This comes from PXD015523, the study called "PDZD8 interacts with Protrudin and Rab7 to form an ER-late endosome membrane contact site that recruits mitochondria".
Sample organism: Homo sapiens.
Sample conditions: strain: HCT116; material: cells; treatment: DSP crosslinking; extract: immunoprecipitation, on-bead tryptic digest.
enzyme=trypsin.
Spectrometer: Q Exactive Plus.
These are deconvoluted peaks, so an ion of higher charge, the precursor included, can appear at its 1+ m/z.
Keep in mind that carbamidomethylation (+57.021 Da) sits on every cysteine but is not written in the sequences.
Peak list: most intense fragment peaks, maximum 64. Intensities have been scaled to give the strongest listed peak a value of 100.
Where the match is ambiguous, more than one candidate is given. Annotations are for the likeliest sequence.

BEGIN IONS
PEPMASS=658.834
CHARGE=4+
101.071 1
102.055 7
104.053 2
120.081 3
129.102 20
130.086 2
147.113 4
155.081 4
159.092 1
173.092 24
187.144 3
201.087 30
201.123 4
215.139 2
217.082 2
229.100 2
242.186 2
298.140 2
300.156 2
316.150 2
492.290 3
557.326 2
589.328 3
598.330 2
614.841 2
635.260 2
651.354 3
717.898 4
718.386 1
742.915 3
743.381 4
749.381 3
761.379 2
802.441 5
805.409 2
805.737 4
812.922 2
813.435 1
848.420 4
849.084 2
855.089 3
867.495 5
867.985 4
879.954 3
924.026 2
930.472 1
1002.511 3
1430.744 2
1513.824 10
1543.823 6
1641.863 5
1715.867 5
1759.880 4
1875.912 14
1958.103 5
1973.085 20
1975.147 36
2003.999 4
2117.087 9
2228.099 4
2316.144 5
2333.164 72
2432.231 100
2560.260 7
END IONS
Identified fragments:
E immonium 102.06
y1-H2O 129.10
y1-NH3 130.09
y1 147.11
a2 173.09
b2 201.09
internal-VT 201.12
internal-SE 217.08
y2-H2O 242.19
internal-EVS-H2O 298.14
b3 300.16
internal-EVS 316.15
y5 589.33
y11 2+ 651.35
y19 3+ 749.38
y7 802.44
y17 2+ 1002.51
y12 1430.74
y13 1543.82
y15 1715.87
y16 1875.91
y17 2004.00
y18 2117.09
y19-H2O 2228.10
y20-NH3 2316.14
y20 2333.16
y21 2432.23
Putative peptide: AEVSELKCGDLEEELKNVTNNLK
Certainty: almost certain
PTMs: only the fixed ones; Elemental formula: C110H186N30O42S; Theoretical neutral mass: 2631.3062 Da; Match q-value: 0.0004; Taxon: Homo sapiens; Measured neutral mass: 2631.307 Da